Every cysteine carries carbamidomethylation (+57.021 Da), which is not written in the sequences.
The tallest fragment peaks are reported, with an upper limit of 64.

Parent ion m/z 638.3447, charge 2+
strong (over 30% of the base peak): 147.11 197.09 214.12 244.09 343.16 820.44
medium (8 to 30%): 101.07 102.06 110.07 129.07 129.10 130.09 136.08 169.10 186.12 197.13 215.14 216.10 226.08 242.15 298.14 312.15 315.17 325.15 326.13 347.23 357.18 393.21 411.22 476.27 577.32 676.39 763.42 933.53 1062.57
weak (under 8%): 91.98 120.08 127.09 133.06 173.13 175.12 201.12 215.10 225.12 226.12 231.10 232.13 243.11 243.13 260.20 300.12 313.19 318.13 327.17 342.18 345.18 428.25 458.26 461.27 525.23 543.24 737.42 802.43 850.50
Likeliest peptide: VNQ(deam)IGSVTESIK, almost certain, 99%
Elemental formula: C54H94N14O21 | Share of listed intensity explained: 72% | Cleavages seen: 10 of 11 | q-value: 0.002
Peak identities: 102.06 imm E, 129.10 y1-H2O, 130.09 y1-NH3, 147.11 y1, 173.13 VT-CO internal, 186.12 a2, 197.09 b2-NH3, 201.12 VT internal, 214.12 b2, 215.14 Q(deam)I-CO internal, 216.10 NQ(deam)-CO internal, 231.10 TE internal, 243.13 Q(deam)I internal, 244.09 NQ(deam) internal, 260.20 y2, 300.12 TES-H2O internal, 315.17 a3, 318.13 TES internal, 325.15 b3-H2O, 326.13 b3-NH3, 343.16 b3, 345.18 GSVT internal, 347.23 y3, 357.18 NQ(deam)I internal, 458.26 y4-H2O, 476.27 y4, 577.32 y5, 676.39 y6, 763.42 y7, 802.43 y8-H2O, 820.44 y8, 933.53 y9, 1062.57 y10

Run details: Protein digestion was performed with trypsin. Tandem mass spectra were obtained on Q Exactive by means of HCD fragmentation.